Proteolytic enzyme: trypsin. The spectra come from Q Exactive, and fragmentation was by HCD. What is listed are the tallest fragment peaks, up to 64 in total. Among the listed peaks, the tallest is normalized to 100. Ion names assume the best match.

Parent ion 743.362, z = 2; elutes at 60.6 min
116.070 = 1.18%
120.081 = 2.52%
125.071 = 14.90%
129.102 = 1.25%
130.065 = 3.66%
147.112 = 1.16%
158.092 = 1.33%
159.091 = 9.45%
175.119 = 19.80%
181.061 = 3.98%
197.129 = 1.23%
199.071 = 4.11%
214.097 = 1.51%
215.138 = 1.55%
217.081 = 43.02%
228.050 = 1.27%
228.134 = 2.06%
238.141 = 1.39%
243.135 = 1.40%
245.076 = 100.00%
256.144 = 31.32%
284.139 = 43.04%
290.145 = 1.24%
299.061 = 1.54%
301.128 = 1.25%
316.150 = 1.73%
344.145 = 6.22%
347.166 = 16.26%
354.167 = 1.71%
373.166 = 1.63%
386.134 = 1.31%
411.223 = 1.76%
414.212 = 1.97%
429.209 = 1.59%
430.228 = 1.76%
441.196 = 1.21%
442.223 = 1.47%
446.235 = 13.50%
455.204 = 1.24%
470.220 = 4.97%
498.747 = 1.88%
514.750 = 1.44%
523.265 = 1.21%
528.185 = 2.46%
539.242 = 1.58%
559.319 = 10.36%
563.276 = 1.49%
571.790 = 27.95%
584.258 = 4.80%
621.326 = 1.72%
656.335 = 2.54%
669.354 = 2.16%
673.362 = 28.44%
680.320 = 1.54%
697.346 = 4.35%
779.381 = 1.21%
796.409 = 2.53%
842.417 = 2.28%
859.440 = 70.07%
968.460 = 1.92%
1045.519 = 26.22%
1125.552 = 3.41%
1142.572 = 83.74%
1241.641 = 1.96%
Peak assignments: 175.119 [y1 +R] | 290.145 [y2 +D] | 347.166 [y3 +G] | 446.235 [y4 +V] | 559.319 [y5 +L] | 673.362 [y6 +N] | 859.440 [y7 +W] | 430.228 [y7^2] | 1045.519 [y8 +W] | 523.265 [y8^2] | 1142.572 [y9 +P] | 571.790 [y9^2] | 1241.641 [y10 +V] | 621.326 [y10^2] | 245.076 [b2 +DE] | 344.145 [b3 +V] | 441.196 [b4 +P] | 158.092 [y1-NH3] | 429.209 [y4-NH3] | 656.335 [y6-NH3] | 842.417 [y7-NH3] | 514.750 [y8-NH3^2] | 1125.552 [y9-NH3] | 563.276 [y9-NH3^2] | 217.081 [a2] | 316.150 [a3] | 197.129 [internal VP] | 228.134 [internal NL] | 256.144 [internal PW-CO] | 284.139 [internal PW] | 301.128 [internal WN] | 373.166 [internal WW] | 414.212 [internal WNL] | 470.220 [internal PWW] | 584.258 [internal PWWN] | 697.346 [internal PWWNL] | 796.409 [internal PWWNLV] | 159.091 [imm W]
Sequence: DEVPWWNLVGDR
Estimated confidence: 0.99
Mods: none | Share of listed intensity explained: 90% | Cleavages seen: 10 of 11 | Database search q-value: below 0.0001 | Residues whose order the peaks leave open: D1-E2